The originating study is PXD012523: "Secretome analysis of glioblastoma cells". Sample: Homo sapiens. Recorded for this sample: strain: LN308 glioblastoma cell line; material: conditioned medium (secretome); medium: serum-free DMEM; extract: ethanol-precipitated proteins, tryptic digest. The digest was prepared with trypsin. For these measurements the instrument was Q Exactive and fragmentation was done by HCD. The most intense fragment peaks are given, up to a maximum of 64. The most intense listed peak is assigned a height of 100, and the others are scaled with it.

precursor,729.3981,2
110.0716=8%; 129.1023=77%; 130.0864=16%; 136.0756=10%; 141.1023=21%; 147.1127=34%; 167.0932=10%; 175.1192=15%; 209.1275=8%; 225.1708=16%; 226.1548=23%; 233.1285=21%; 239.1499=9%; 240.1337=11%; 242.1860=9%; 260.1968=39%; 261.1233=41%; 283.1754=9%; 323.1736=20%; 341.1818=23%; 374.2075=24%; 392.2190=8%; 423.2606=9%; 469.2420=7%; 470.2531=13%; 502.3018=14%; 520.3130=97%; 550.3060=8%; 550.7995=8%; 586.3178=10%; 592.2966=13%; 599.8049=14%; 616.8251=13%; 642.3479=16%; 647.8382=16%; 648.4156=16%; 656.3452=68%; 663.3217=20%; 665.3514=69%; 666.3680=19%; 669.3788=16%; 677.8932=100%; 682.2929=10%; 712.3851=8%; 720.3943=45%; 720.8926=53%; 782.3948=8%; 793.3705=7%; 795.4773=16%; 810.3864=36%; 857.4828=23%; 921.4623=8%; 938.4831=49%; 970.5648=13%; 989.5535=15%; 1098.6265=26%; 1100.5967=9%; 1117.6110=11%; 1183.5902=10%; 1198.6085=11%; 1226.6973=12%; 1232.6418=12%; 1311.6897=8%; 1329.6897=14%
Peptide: KPDQH[Carbamidomethyl]FKPYLK 0.90
Modified residues: carbamidomethylation on H5
Monoisotopic mass: 1456.7827 Da
Precursor mass error: -0.7 ppm
Bonds covered: 10 of 10
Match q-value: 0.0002
From protein: Autotaxin (ENPP2, Q13822)
Species: Homo sapiens
Precursor neutral mass: 1456.782 Da
Residues the ladder does not order: none
Marked peaks:
  110.0716 imm(H)
  129.1023 y1-18
  130.0864 y1-17
  136.0756 imm(Y)
  147.1127 y1
  209.1275 b2-17
  226.1548 b2
  233.1285 int. PY-28
  242.1860 y2-18
  260.1968 y2
  261.1233 int. PY
  323.1736 b3-18
  341.1818 b3
  374.2075 int. PYL
  423.2606 y3
  469.2420 b4
  470.2531 int. H[Carbamidomethyl]FK
  502.3018 y4-18
  520.3130 y4
  550.7995 y8-17^2+
  599.8049 b9^2+
  616.8251 y9^2+
  647.8382 b10-17^2+
  656.3452 b10^2+
  663.3217 b5
  665.3514 y10^2+
  682.2929 int. PDQH[Carbamidomethyl]F
  720.3943 precursor-18^2+
  720.8926 precursor-18^2+ isotope
  782.3948 a6
  793.3705 b6-17
  795.4773 y6
  810.3864 b6
  921.4623 b7-17
  938.4831 b7
  989.5535 y7
  1100.5967 y8-17
  1117.6110 y8
  1198.6085 b9
  1232.6418 y9
  1311.6897 b10
  1329.6897 y10